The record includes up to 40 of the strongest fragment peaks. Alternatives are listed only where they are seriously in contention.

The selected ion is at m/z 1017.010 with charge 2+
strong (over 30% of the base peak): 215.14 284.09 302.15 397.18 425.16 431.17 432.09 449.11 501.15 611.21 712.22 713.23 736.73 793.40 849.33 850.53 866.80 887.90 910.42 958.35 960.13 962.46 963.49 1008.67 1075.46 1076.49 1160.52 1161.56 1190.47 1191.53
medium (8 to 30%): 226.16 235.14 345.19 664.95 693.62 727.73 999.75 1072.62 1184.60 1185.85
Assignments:
215.14: b2
284.09: b3-H2O
302.15: b3
425.16: y3
431.17: b4-H2O
449.11: b4
611.21: y5
712.22: y6
713.23: y6 isotope
727.73: y13-H2O 2+ or y13-NH3 2+
849.33: y7
910.42: y16 2+
958.35: b9
962.46: y8
963.49: y8 isotope
1075.46: y9
1184.60: b11
1190.47: y10
Rank 1: DVSFISGHDLLHTSVYSR - almost certain, 99%
Calculated mass: 2032.0014 Da | Measured neutral mass: 2032.005 Da | Order not shown by the fragments: D1-V2, I5-H8, S14-V15, Y16-R18

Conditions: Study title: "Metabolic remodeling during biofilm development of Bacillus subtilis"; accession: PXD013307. The sample originates from Bacillus subtilis subsp. subtilis NCIB 3610 = ATCC 6051 = DSM 10. Experimental condition: strain: NCIB 3610; material: pellicle biofilm cells; time: 32 h. The proteins had been digested by trypsin. Note that fragmentation was by HCD. Fragment m/z values are accurate only to about 0.5.